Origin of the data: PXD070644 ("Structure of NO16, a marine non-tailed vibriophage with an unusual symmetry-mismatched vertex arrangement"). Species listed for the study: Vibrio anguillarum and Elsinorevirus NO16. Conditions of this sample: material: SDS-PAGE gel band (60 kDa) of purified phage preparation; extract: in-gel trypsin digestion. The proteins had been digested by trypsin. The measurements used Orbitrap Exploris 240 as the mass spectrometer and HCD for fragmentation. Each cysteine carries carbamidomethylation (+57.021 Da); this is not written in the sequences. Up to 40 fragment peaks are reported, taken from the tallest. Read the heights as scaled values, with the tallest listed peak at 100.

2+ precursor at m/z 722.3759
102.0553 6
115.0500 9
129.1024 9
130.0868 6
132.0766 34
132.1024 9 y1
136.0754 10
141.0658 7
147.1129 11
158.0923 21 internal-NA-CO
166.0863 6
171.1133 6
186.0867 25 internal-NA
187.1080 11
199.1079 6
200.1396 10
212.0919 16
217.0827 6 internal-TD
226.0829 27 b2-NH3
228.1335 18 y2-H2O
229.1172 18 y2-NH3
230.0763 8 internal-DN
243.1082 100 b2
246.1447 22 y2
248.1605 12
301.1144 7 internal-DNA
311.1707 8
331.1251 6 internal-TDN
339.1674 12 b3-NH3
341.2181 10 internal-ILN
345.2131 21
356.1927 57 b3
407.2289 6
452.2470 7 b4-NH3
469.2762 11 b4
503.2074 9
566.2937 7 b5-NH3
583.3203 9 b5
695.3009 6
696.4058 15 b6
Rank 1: NQILNLTTDNANI (99%)
Elemental formula: C60H102N18O23 | Calculated monoisotopic mass: 1442.7365 Da | Mass error: +0.5 ppm | Share of listed intensity explained: 65% | Cleavages seen: 7 of 12 | Source protein: Keratin, type I cytoskeletal 10 (KRT10, P13645) | Specificity: one end was not made by the enzyme | Stretches of unproven order: N1-Q2, T7-A11